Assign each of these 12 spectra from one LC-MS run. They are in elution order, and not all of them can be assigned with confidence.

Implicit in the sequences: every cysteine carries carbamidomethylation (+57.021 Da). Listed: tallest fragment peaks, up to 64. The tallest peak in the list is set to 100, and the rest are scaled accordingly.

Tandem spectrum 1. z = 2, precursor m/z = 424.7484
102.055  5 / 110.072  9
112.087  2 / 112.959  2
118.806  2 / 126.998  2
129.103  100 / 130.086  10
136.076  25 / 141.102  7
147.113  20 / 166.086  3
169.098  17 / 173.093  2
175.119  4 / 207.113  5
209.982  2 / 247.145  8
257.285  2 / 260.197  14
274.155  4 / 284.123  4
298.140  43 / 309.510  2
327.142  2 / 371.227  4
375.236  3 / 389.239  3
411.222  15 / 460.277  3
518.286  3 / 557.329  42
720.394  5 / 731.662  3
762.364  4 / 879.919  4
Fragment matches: 147.113 is y1 +K, 260.197 is y2 +L, 389.239 is y3 +E, 460.277 is y4 +A, 557.329 is y5 +P, 720.394 is y6 +Y, 129.103 is y1-H2O, 130.086 is y1-NH3, 371.227 is y3-H2O, 274.155 is b2-H2O, 298.140 is internal-PAE, 411.222 is internal-PAEL, 102.055 is immonium E, 136.076 is immonium Y
Top candidate: KYPAELK
Chance of being right: 99%
Modified residues: none
Elemental formula: C40H65N9O11
Error: +2.2 ppm
Bond coverage: 6 of 6
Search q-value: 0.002

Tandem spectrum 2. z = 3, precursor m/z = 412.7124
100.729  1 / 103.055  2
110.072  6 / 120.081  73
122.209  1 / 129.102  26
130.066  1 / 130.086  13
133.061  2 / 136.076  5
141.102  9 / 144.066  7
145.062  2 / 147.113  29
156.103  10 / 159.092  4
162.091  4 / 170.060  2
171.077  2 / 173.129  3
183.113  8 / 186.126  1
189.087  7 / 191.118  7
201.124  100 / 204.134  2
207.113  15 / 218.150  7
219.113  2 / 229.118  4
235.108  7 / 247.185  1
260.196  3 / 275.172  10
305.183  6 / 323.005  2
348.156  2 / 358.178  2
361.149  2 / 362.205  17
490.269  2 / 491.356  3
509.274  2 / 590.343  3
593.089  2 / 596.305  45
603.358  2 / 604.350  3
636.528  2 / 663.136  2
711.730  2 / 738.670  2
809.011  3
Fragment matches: no ion series assigned
Top candidate: unassigned

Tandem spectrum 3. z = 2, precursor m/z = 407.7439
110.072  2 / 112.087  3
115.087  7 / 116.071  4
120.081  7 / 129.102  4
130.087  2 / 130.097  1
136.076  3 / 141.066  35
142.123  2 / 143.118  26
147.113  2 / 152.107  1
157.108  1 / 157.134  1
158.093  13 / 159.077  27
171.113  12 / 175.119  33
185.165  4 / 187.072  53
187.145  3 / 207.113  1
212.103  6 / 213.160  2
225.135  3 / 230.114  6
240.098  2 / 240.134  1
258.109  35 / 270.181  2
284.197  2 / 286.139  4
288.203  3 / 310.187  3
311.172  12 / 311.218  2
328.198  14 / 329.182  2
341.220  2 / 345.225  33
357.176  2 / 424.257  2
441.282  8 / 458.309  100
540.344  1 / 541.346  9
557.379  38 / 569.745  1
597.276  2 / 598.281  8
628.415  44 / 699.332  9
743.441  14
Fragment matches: 175.119 is y1 +R, 345.225 is y3 +LG, 458.309 is y4 +I, 557.379 is y5 +V, 743.441 is y7 +EG, 258.109 is b3 +AEG, 357.176 is b4 +V, 157.108 is y1-H2O, 158.093 is y1-NH3, 328.198 is y3-NH3, 441.282 is y4-NH3, 240.098 is b3-H2O, 230.114 is a3, 329.182 is a4, 143.118 is internal-LG-CO, 159.077 is internal-EG-CO, 171.113 is internal-LG, 185.165 is internal-VI-CO, 187.072 is internal-EG, 213.160 is internal-VI, 270.181 is internal-GVI, 284.197 is internal-ILG, 286.139 is internal-EGV, 112.087 is immonium R-NH3
Top candidate: AEGVILGR
Chance of being right: 70%

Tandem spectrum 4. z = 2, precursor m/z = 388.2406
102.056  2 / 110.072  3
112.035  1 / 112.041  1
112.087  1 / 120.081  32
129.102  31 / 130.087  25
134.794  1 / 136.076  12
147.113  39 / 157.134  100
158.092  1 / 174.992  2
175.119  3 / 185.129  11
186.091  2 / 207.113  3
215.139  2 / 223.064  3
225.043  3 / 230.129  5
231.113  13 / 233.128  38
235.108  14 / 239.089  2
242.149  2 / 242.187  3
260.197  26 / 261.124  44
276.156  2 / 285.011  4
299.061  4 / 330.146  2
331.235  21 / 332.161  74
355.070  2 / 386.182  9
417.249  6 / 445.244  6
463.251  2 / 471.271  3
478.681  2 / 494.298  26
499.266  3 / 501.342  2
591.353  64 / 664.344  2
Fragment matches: 147.113 is y1 +K, 260.197 is y2 +L, 331.235 is y3 +A, 494.298 is y4 +Y, 591.353 is y5 +P, 185.129 is b2 +AL, 445.244 is b4 +PY, 129.102 is y1-H2O, 130.087 is y1-NH3, 242.187 is y2-H2O, 157.134 is a2, 417.249 is a4, 207.113 is internal-YA-CO, 233.128 is internal-PY-CO, 235.108 is internal-YA, 261.124 is internal-PY, 332.161 is internal-PYA, 136.076 is immonium Y
Top candidate: ALPYALK
Chance of being right: 90%
Modified residues: none
Elemental formula: C38H62N8O9
Error: +3.4 ppm
Bond coverage: 5 of 6
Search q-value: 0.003

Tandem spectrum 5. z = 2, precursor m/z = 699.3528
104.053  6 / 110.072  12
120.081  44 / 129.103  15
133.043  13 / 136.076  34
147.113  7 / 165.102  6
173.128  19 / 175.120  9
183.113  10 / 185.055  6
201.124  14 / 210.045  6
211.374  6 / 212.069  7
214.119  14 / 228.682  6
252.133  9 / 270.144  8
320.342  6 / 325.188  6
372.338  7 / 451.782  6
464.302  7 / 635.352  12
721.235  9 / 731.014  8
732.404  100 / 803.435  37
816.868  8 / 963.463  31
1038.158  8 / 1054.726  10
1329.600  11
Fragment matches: 175.120 is y1 +R, 635.352 is y5, 732.404 is y6 +P, 803.435 is y7 +A, 963.463 is y8 +C, 201.124 is b2 +VT, 183.113 is b2-H2O, 270.144 is b3-H2O, 173.128 is a2, 120.081 is immonium F, 133.043 is immonium C(cam), 136.076 is immonium Y
Top candidate: VTSFCAPPTVYR
Chance of being right: 90%
Modified residues: only the fixed ones
Elemental formula: C63H96N16O18S
Error: +7.2 ppm
Bond coverage: 6 of 11
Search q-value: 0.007

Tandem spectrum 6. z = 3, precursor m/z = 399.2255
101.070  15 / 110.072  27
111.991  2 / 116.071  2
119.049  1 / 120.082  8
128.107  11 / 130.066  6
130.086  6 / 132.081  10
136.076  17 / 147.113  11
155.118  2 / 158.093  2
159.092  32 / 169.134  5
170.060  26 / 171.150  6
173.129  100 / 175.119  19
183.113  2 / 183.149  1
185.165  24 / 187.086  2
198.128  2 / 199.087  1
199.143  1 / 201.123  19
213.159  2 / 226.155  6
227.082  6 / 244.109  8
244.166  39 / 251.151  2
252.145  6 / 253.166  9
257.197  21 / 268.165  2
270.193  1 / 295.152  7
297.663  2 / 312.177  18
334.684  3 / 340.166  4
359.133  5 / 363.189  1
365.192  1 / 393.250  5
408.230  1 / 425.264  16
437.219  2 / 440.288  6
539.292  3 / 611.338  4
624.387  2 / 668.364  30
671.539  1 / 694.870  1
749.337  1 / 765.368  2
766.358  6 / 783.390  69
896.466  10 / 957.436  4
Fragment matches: no ion series assigned
Top candidate: no reliable match

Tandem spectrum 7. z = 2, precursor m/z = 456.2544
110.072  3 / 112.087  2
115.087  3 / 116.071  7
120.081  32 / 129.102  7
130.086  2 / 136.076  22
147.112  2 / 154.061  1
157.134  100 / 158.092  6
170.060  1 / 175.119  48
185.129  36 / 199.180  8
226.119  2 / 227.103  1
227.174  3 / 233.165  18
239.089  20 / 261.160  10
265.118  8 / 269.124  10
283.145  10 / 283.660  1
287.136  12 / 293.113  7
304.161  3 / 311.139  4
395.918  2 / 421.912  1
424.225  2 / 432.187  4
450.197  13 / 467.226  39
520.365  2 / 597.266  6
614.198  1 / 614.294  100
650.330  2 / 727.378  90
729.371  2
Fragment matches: 175.119 is y1 +R, 304.161 is y2 +E, 467.226 is y3 +Y, 614.294 is y4 +F, 727.378 is y5 +L, 185.129 is b2 +AL, 158.092 is y1-NH3, 287.136 is y2-NH3, 450.197 is y3-NH3, 597.266 is y4-NH3, 157.134 is a2, 199.180 is internal-LL-CO, 227.174 is internal-LL, 233.165 is internal-LF-CO, 261.160 is internal-LF, 265.118 is internal-YE-CO, 283.145 is internal-FY-CO, 293.113 is internal-YE, 311.139 is internal-FY, 424.225 is internal-LFY, 112.087 is immonium R-NH3, 120.081 is immonium F, 136.076 is immonium Y
Top candidate: ALLFYER
Chance of being right: 90%
Modified residues: none
Elemental formula: C44H66N10O11
Error: +3.3 ppm
Bond coverage: 5 of 6
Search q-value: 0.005

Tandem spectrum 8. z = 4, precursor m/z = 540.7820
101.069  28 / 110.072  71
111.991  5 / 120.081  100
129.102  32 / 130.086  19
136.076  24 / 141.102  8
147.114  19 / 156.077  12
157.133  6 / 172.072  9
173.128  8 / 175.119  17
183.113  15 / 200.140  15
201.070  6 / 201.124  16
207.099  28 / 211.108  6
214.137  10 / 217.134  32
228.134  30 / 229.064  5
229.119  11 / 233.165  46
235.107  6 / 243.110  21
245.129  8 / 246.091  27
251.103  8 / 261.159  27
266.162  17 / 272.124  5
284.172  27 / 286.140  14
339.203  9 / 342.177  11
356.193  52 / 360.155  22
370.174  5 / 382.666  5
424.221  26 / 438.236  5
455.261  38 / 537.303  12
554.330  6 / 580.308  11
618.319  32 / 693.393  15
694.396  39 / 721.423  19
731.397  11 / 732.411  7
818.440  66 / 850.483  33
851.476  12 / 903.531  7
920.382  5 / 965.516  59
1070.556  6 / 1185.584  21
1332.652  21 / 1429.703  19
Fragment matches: no ion series assigned
Top candidate: unidentified

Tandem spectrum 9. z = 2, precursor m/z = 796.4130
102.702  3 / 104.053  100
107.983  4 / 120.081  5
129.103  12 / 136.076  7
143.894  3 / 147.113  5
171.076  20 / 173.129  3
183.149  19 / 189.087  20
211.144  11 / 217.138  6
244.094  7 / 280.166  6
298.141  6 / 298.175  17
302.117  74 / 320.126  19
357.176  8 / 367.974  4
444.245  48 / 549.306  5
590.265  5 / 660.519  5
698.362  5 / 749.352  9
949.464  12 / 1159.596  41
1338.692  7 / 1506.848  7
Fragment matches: 147.113 is y1 +K, 444.245 is y4 +PAE, 749.352 is y7 +SSM, 949.464 is y9 +SL, 1159.596 is y11 +PL, 189.087 is b2 +ST, 320.126 is b3 +M, 129.103 is y1-H2O, 171.076 is b2-H2O, 302.117 is b3-H2O, 183.149 is internal-IP-CO, 211.144 is internal-IP, 280.166 is internal-PLS-H2O, 298.141 is internal-PAE, 298.175 is internal-PLS, 104.053 is immonium M
Top candidate: STMIPLSLSSMPAEK
Chance of being right: 90%
Modified residues: none
Elemental formula: C68H118N16O23S2
Error: +7.4 ppm
Bond coverage: 7 of 14
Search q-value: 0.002

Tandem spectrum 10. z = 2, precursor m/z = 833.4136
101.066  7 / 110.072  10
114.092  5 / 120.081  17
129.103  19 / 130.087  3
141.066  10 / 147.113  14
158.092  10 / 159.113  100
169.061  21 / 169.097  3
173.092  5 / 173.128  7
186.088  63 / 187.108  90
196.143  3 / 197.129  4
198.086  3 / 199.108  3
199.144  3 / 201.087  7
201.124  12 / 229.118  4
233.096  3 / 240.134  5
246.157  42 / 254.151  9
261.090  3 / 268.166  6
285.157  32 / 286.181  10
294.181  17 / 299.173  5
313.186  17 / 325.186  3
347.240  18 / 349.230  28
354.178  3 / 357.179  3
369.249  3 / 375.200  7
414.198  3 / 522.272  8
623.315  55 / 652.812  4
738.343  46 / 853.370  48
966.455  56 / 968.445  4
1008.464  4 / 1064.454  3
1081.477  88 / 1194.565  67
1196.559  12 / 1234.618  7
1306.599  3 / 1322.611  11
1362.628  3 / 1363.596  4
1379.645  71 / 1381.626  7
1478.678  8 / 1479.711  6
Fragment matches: no ion series assigned
Top candidate: no reliable match
Several fragments fit a peptide of similar m/z: SVVGQLDLDDTFEAR (2+, m/z 832.91): 187.108 is b2, 246.157 is y2, 375.200 is y3, 623.315 is y5, 738.343 is y6, 853.370 is y7, 966.455 is y8, 1081.477 is y9, 1194.565 is y10, 1379.645 is y12

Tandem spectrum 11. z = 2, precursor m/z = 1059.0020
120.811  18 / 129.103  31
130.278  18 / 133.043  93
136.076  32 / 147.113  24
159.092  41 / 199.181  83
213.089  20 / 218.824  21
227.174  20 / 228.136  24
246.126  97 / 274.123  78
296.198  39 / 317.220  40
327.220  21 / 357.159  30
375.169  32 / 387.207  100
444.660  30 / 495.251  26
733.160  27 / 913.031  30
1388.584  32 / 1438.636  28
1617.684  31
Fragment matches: 147.113 is y1 +K, 317.220 is y3 +GL, 1617.684 is y13, 227.174 is b2 +LL, 387.207 is b3 +C, 129.103 is y1-H2O, 199.181 is a2, 357.159 is internal-CLT-H2O, 375.169 is internal-CLT, 133.043 is immonium C(cam), 136.076 is immonium Y, 159.092 is immonium W
Top candidate: LLCLTEDWSFENYEGLK
Chance of being right: 75%

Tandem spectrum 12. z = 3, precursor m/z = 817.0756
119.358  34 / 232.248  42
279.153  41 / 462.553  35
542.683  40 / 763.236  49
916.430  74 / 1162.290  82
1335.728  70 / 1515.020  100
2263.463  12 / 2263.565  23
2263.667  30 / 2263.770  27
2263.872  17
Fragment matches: no ion series assigned
Top candidate: not identified

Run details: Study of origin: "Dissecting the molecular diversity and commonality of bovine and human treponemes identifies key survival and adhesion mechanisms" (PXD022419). Conditions of this sample: organism: Treponema pedis; material: cell pellet. Proteolytic enzyme: trypsin. Note that the instrument was Q Exactive.